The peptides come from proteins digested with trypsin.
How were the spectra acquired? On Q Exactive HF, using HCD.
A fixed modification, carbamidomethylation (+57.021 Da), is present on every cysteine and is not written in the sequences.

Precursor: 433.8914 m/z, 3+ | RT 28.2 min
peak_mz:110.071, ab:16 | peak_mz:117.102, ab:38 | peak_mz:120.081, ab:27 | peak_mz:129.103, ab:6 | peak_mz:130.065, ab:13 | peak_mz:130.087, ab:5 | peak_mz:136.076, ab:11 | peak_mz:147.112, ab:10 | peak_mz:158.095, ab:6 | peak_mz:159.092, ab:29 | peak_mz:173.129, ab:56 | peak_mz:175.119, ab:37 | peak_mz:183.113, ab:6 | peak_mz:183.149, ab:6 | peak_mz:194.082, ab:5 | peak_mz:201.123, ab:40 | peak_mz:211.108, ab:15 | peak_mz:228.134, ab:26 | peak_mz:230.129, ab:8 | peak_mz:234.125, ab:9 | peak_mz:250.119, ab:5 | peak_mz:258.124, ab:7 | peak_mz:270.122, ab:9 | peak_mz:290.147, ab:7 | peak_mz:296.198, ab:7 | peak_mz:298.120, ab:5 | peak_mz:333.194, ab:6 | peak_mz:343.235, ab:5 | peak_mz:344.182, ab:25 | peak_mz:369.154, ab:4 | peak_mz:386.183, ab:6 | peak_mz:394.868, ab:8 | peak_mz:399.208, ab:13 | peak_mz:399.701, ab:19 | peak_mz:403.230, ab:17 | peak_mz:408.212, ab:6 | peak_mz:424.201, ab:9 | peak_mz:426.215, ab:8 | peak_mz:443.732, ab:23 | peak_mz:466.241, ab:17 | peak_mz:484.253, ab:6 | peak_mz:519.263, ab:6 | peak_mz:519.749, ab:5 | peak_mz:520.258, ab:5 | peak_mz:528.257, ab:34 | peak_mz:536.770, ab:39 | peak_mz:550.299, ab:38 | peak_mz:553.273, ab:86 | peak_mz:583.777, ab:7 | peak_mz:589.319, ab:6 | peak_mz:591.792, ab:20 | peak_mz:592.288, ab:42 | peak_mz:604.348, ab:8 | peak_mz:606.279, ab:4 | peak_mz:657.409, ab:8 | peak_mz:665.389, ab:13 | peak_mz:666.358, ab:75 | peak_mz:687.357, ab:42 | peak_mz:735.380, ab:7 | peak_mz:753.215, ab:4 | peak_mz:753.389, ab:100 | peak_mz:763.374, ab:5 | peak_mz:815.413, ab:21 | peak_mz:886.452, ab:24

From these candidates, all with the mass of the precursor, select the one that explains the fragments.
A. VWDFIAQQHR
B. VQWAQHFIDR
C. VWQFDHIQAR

B fits best. Matches among the b and y ions: 1 for A, 12 for B and 3 for C.

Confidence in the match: very high
Marked peaks: y9-17^2 592.288, y5 687.357, y8^2 536.770, y4 550.299, y1 175.119, y8-17^2 528.257, Imm-W 159.092, Imm-F 120.081, b2 228.134, y5^2 344.182, y7 886.452, y7^2 443.732, y6 815.413, y9-18^2 591.792, y6-17^2 399.701, y3 403.230, Imm-H 110.071, b2-17 211.108, y6-18^2 399.208, int(WA-28) 230.129, int(WA) 258.124, y2 290.147, y1-17 158.095, y6^2 408.212, int(QWA) 386.183